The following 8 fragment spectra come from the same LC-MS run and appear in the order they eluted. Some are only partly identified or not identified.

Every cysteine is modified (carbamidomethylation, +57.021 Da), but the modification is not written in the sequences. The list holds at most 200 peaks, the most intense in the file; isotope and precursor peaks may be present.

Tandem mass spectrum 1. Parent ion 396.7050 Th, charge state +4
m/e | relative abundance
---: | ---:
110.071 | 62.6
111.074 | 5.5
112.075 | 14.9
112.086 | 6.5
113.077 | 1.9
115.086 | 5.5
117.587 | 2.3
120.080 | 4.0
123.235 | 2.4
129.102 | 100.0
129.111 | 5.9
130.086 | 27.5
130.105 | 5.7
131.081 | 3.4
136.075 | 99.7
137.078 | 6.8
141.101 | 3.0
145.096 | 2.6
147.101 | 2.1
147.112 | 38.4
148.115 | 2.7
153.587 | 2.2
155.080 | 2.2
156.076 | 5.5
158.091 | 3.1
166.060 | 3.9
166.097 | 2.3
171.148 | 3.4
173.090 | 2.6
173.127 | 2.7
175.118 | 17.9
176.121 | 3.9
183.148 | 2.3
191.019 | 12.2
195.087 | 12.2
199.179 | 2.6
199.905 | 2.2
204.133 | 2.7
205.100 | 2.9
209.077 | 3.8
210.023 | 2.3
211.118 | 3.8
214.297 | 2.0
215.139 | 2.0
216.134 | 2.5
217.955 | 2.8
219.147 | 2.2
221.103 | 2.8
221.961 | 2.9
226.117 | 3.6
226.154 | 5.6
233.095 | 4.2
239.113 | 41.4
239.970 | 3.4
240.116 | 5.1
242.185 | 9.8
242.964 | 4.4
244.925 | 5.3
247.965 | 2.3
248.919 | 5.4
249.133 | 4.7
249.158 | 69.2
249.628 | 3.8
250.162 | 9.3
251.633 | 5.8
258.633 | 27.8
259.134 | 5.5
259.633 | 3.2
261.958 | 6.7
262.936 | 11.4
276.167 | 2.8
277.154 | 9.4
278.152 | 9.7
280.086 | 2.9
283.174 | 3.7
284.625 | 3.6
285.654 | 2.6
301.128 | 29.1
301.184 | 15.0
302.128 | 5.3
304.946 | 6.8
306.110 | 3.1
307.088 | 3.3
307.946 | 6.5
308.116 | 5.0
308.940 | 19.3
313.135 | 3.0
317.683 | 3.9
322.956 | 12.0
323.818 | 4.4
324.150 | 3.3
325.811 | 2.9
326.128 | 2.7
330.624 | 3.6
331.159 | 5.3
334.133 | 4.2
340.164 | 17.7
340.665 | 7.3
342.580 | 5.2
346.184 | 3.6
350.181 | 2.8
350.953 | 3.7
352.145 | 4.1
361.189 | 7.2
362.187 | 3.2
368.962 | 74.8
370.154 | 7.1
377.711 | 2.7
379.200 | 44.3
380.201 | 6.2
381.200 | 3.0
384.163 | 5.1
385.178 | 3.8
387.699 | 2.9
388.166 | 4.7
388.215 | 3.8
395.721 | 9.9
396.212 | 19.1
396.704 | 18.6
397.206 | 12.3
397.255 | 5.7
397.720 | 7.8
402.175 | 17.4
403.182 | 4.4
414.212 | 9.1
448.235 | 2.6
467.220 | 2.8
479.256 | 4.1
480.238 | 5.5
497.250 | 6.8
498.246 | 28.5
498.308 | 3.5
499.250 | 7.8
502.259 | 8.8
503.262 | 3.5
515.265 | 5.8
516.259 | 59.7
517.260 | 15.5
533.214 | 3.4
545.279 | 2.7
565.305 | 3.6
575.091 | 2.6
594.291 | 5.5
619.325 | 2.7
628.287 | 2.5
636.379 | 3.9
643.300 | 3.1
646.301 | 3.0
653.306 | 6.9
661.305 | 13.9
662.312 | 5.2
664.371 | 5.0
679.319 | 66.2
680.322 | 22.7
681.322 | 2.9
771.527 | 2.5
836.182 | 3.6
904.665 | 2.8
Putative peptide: no reliable match

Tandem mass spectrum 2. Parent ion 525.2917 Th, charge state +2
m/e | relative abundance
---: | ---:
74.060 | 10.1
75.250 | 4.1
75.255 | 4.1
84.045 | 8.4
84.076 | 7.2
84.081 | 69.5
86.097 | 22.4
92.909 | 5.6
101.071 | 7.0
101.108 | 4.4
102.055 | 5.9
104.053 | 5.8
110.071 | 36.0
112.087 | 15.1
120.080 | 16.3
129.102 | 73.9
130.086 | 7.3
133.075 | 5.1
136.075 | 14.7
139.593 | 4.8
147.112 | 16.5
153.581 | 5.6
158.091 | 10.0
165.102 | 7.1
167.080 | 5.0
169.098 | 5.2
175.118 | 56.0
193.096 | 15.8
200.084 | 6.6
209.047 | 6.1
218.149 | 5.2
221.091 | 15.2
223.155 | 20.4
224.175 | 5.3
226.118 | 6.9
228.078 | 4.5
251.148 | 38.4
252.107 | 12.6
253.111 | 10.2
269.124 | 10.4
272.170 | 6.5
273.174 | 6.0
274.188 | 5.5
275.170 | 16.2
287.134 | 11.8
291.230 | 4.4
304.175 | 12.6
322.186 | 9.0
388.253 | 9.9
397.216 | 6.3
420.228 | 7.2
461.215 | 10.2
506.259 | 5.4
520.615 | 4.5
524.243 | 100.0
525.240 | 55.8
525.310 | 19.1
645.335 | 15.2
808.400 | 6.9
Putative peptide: KIYPQCIK
Posterior probability: 80%
Annotation: {"129.102": "y1-H2O", "84.081": "K-NH3 immonium", "86.097": "L/I immonium", "147.112": "y1", "645.335": "y5", "136.075": "Y immonium", "84.045": "Q-NH3 immonium", "130.086": "y1-NH3", "420.228": "y3", "101.071": "Q immonium", "808.400": "y6", "224.175": "b2-H2O", "101.108": "a1"}

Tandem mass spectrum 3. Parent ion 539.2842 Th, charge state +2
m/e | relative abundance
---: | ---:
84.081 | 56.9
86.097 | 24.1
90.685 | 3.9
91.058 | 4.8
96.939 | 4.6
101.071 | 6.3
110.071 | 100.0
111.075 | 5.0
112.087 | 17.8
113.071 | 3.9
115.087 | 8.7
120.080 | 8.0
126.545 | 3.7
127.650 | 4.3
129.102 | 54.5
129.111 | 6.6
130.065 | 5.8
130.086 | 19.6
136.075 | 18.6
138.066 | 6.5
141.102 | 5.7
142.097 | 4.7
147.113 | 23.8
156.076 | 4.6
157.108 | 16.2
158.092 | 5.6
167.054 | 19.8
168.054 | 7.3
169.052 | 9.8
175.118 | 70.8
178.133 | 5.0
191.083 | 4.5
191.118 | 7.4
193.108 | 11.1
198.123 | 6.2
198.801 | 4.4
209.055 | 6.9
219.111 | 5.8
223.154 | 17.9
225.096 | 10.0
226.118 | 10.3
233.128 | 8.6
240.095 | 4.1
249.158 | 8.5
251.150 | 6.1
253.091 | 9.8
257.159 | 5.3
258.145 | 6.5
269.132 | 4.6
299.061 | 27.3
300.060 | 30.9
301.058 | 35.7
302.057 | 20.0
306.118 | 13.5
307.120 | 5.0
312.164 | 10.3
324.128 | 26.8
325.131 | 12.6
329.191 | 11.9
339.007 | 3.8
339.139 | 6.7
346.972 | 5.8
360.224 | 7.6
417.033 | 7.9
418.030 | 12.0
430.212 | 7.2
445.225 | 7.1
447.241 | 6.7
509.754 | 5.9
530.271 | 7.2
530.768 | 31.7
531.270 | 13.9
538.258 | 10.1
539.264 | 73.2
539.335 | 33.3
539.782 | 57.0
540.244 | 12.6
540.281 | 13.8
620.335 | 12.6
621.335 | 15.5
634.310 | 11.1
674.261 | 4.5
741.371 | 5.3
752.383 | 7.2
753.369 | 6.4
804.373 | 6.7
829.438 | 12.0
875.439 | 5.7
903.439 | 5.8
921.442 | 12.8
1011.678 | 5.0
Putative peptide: unidentified

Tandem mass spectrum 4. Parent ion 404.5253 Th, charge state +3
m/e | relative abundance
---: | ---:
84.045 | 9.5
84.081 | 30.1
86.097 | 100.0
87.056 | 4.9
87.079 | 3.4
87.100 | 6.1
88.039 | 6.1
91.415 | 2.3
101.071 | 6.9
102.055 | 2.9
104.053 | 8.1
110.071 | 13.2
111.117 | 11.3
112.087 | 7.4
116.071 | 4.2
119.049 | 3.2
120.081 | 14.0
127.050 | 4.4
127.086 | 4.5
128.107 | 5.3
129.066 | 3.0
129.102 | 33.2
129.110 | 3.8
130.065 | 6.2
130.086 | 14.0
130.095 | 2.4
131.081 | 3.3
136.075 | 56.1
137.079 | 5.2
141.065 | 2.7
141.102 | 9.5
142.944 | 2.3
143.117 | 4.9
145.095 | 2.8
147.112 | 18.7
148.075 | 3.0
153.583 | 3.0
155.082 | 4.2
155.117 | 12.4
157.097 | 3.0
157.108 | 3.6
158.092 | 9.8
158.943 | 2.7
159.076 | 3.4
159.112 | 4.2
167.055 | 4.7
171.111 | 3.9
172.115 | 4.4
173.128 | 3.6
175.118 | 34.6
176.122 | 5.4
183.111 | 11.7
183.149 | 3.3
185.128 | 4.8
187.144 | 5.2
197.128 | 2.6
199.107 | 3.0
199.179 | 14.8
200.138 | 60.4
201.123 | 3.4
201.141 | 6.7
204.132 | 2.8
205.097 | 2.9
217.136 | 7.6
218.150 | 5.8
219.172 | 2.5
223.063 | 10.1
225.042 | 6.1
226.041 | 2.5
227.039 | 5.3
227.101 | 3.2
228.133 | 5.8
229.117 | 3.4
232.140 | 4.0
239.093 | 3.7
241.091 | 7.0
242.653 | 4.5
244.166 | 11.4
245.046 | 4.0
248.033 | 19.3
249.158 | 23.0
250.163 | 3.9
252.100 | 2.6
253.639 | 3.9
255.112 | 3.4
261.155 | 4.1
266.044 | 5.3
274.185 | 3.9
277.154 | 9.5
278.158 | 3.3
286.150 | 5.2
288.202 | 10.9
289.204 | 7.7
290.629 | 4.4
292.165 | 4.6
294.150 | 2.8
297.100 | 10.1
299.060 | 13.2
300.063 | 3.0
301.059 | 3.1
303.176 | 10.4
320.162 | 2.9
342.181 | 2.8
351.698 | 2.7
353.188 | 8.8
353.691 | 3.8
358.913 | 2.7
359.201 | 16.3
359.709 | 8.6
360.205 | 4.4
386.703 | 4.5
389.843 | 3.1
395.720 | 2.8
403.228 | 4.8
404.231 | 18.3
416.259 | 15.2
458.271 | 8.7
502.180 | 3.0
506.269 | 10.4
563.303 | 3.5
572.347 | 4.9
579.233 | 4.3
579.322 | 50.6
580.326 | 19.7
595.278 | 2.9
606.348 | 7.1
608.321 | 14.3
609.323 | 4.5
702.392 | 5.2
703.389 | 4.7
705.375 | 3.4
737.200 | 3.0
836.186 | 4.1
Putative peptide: not identified

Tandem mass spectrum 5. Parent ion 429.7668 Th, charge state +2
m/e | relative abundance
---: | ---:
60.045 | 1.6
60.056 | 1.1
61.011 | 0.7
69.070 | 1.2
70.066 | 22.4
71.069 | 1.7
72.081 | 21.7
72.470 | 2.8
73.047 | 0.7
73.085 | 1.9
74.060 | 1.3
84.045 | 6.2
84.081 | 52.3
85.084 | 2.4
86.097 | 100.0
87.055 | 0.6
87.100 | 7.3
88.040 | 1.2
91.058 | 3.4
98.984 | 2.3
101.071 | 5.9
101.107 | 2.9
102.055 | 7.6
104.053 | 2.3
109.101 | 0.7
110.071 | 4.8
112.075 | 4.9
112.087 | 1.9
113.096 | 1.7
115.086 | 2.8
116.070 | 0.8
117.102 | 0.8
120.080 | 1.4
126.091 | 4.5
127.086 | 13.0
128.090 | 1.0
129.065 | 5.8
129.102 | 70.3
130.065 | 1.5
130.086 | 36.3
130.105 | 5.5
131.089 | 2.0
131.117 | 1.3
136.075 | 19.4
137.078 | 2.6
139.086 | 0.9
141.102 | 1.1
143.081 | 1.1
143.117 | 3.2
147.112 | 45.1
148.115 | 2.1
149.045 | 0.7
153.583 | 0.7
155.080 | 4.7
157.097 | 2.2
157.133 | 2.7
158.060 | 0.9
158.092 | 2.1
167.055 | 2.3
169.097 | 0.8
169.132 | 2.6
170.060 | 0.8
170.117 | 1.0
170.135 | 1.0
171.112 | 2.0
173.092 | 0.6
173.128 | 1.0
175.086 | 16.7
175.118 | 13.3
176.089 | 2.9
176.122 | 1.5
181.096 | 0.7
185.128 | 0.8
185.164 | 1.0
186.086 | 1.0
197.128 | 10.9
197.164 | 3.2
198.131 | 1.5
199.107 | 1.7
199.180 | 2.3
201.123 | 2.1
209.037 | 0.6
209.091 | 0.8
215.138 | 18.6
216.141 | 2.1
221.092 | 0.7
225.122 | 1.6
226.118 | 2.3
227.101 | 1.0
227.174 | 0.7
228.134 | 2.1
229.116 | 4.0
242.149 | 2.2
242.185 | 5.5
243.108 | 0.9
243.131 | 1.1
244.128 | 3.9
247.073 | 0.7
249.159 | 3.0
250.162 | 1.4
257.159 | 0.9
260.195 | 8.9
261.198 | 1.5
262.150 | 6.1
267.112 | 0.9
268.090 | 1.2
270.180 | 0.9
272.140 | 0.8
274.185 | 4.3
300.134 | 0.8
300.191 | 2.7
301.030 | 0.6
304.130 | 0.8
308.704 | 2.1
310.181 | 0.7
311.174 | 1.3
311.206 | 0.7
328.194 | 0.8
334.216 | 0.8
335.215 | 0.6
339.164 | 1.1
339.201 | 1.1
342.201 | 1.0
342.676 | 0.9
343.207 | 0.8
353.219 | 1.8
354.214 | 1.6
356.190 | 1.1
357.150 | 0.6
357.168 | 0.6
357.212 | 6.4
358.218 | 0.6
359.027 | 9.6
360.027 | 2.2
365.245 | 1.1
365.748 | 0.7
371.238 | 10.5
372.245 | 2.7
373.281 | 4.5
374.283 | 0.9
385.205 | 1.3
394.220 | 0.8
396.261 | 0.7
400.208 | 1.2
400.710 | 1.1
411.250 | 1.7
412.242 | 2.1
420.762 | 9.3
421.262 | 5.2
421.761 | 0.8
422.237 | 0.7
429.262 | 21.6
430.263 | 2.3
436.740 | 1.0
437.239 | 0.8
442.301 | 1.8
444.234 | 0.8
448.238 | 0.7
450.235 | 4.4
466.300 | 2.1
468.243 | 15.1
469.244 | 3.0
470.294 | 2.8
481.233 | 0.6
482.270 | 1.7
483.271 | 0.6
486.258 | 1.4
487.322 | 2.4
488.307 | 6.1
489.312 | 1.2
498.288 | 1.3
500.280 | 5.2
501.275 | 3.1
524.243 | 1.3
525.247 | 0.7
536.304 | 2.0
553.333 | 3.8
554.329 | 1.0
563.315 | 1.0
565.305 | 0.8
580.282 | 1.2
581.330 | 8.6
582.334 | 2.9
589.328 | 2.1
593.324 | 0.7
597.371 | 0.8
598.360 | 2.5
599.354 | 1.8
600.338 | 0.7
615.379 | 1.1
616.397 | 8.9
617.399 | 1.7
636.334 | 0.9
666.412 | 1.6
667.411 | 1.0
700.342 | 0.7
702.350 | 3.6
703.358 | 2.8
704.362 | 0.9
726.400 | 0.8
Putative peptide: EIKDLLK
Posterior probability: 95%
Annotation: {"86.097": "L/I immonium", "129.102": "y1-H2O", "84.081": "K-NH3 immonium", "147.112": "y1", "130.086": "y1-NH3", "215.138": "a2", "468.243": "b4-H2O", "420.762": "p-H2O++", "616.397": "y5", "260.195": "y2", "581.330": "b5-H2O", "102.055": "a1", "87.100": "L/I immonium isotope", "357.212": "int. IKD", "84.045": "E-H2O immonium", "488.307": "y4", "130.105": "y1-H2O isotope", "242.185": "y2-H2O", "421.262": "p-H2O++ isotope", "373.281": "y3", "469.244": "b4-H2O isotope", "101.107": "K immonium", "582.334": "b5-H2O isotope", "470.294": "y4-H2O", "300.191": "y5-NH3++", "85.084": "K-NH3 immonium isotope", "308.704": "y5++", "216.141": "a2 isotope", "148.115": "y1 isotope", "131.089": "y1-NH3 isotope", "353.219": "b3-H2O", "617.399": "y5 isotope", "225.122": "b2-H2O", "261.198": "y2 isotope", "486.258": "b4", "88.040": "D immonium", "489.312": "y4 isotope", "365.245": "y6++", "243.131": "b2", "342.201": "int. DLL", "374.283": "y3 isotope", "421.761": "p-H2O++ 2nd isotope", "365.748": "y6++ isotope", "358.218": "int. IKD isotope"}

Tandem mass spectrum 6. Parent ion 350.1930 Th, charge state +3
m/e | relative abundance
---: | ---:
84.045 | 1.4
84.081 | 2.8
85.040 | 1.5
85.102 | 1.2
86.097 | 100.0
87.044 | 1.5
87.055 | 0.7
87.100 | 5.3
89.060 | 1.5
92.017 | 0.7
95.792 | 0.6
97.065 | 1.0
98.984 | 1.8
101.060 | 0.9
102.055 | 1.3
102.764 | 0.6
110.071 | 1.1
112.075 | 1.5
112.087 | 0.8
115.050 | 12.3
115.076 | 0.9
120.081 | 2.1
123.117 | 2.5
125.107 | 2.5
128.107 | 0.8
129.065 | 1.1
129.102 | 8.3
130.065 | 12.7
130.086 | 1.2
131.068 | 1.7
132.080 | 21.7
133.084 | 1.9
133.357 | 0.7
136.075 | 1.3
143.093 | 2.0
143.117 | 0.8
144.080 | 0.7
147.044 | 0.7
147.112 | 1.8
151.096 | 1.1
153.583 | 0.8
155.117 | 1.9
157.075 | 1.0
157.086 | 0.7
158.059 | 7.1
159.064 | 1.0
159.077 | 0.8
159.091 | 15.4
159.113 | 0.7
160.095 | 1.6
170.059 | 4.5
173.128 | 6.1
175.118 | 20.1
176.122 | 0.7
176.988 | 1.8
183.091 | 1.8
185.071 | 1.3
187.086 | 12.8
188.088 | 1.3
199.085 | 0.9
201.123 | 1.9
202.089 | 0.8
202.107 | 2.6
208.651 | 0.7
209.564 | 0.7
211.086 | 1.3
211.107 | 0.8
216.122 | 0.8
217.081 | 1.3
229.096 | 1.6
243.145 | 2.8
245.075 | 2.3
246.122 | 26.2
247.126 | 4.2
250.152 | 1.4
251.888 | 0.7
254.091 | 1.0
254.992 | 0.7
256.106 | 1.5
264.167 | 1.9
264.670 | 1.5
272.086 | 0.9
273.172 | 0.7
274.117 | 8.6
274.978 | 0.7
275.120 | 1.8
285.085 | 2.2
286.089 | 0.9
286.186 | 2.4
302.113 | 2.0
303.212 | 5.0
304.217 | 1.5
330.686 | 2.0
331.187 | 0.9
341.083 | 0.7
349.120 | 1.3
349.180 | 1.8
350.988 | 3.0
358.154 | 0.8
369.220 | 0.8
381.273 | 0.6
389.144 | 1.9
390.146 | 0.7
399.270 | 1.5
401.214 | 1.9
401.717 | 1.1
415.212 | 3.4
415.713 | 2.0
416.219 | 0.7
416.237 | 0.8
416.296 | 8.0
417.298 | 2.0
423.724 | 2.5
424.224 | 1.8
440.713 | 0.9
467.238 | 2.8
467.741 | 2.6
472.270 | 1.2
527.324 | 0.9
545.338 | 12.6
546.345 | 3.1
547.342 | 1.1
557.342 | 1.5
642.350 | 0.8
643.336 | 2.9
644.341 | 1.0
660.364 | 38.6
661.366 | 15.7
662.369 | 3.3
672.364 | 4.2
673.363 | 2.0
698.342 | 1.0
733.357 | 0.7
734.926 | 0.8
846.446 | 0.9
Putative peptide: no confident match

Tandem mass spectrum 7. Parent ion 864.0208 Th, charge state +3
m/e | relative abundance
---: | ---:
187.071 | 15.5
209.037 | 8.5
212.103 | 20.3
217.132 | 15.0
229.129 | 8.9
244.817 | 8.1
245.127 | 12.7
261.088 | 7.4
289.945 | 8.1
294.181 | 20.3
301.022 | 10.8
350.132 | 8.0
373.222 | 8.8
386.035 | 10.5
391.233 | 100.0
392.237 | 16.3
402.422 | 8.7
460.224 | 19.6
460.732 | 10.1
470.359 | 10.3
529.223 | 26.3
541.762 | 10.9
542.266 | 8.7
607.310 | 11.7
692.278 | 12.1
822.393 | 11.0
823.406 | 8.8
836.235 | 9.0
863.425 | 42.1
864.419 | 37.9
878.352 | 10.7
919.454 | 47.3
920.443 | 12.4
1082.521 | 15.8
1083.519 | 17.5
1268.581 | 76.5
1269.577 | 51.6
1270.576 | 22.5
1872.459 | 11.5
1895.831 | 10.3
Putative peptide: no peptide assigned

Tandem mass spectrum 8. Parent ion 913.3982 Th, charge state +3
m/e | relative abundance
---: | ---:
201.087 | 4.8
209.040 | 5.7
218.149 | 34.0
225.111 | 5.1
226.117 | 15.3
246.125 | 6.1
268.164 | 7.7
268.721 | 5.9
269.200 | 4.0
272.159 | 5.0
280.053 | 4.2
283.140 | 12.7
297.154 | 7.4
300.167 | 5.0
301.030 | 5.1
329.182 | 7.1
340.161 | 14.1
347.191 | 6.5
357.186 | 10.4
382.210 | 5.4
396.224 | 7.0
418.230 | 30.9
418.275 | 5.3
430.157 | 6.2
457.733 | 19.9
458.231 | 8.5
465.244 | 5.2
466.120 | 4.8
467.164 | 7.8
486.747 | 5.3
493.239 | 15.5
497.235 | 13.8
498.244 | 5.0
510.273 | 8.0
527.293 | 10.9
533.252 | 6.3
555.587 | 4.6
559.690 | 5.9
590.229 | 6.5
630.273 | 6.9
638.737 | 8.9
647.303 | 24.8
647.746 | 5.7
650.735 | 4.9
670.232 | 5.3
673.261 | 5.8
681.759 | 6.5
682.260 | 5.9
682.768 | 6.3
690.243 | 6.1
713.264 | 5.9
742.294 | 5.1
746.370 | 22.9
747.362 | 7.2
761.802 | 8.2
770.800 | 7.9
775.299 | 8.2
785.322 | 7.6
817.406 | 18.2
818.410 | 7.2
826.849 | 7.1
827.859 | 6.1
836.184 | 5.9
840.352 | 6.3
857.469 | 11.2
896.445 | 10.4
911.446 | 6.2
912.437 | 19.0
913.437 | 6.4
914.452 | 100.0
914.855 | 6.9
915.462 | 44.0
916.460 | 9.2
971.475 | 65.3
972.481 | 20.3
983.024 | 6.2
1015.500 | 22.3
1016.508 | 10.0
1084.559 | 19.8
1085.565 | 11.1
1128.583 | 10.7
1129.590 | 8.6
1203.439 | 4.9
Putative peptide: none found

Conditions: The sample was prepared from Nitrospira moscoviensis. Digestion protease: trypsin. Instrument used: Q Exactive.